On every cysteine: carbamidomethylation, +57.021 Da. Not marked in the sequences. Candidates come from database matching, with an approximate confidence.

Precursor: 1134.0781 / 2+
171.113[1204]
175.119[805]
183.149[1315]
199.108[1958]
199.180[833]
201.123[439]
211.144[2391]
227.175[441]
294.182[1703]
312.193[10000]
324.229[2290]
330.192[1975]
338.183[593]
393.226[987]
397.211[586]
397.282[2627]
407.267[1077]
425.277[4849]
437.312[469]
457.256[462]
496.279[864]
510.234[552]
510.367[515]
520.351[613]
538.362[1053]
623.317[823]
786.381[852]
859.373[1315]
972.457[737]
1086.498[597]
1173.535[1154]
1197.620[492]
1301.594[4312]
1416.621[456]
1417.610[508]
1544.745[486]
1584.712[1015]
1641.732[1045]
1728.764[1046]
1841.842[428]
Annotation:
- 175.119: y1 +R
- 338.183: y2 +Y
- 510.234: y4 +GD
- 859.373: y7 +PHD
- 972.457: y8 +I
- 1544.745: y14
- 496.279: b5
Ranking: {"VPVEAVQPGFSLAIPHDGDYR": "good"}
Mods: none
Mass error: +1.5 ppm
Bond coverage: 7 of 20
Protein's organism: Mycobacterium tuberculosis
Measured neutral mass: 2266.142 Da
Probably co-isolated: TPLIISGPADGASNWYTEFAR (2+), giving b2 199.108, b3 312.193, y3 393.226, b4 425.277, b5 538.362, y5 623.317, y6 786.381, y8 1086.498, y9 1173.535, y11 1301.594, y12 1416.621, y14 1584.712, y15 1641.732, y16 1728.764, y17 1841.842

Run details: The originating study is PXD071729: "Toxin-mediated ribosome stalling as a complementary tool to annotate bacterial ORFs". Origin (species): Mycobacterium tuberculosis H37Rv. Protease for the digest: trypsin. The instrument used was Orbitrap Eclipse.